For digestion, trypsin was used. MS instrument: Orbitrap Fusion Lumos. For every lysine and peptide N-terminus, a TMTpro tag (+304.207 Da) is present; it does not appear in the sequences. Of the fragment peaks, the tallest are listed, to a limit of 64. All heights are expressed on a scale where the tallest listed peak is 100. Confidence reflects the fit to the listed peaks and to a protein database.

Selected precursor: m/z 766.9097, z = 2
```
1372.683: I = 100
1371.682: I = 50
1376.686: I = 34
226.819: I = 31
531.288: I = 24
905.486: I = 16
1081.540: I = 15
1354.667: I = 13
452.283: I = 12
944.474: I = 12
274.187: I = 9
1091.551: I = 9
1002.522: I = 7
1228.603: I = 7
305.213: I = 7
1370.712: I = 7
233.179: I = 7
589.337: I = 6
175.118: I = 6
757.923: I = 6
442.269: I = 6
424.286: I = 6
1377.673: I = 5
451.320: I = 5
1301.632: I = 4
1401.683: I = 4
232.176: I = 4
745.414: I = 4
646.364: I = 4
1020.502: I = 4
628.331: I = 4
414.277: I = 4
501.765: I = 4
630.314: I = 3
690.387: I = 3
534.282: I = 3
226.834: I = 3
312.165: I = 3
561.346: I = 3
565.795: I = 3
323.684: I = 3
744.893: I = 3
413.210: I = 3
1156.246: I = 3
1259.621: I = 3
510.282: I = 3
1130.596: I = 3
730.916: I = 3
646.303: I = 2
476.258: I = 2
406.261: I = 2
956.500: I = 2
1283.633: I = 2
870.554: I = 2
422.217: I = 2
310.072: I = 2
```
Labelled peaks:
y4 531.288
y9 1081.540
b1 452.283
y8 944.474
y2 274.187
b6 1002.522
tag ion 305.213
b2 589.337
y1 175.118
a1 424.286
b3 646.364
b6(2+) 501.765
b8(2+) 630.314
a2 561.346
b7(2+) 565.795
b8 1259.621
b7 1130.596
y5 646.303
What it could be:
* FHGLQDQEVR: 99%
Mods: only the fixed ones
Elemental formula: C61[13C]7H106N18[15N]2O20
Precursor error: -1.3 ppm
Matched intensity: 26%
Bonds covered: 8 of 9
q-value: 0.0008
Precursor neutral mass: 1531.805 Da
Order taken from the database: L4-Q5
Likely interfering peptide: HADNTLTFGPR/2 at m/z 766.91, with y4 476.258, b3 628.331, y6 690.387, b6 956.500, y9 1020.502